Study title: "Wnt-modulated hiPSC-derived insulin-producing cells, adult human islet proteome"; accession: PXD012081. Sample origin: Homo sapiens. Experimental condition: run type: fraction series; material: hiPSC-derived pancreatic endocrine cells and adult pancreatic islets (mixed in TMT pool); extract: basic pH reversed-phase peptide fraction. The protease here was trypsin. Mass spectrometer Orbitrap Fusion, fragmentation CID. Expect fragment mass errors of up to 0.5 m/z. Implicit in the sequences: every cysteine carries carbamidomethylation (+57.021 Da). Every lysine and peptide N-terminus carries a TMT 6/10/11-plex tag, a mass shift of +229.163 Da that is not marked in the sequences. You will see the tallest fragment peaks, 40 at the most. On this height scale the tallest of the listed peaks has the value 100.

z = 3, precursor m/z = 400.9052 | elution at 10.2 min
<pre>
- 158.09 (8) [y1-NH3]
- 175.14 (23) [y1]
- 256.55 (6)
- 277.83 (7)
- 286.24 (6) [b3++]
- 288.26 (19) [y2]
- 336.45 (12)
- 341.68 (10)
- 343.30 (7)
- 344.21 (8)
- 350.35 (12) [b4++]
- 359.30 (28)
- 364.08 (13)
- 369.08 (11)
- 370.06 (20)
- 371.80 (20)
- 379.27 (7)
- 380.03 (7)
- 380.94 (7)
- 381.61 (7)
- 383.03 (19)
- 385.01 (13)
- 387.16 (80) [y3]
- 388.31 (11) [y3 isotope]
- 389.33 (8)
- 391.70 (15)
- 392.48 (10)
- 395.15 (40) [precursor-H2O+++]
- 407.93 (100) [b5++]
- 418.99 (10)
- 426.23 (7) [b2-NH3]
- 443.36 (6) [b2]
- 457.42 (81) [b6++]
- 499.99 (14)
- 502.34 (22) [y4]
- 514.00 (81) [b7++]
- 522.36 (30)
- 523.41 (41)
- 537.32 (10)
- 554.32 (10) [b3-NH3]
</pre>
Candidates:
1) RGQQDVLR - 99%
Modified residues: only the fixed ones | Bond coverage: 6 of 7 | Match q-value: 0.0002 | Taxon: Homo sapiens | Stretches of unproven order: R1-G2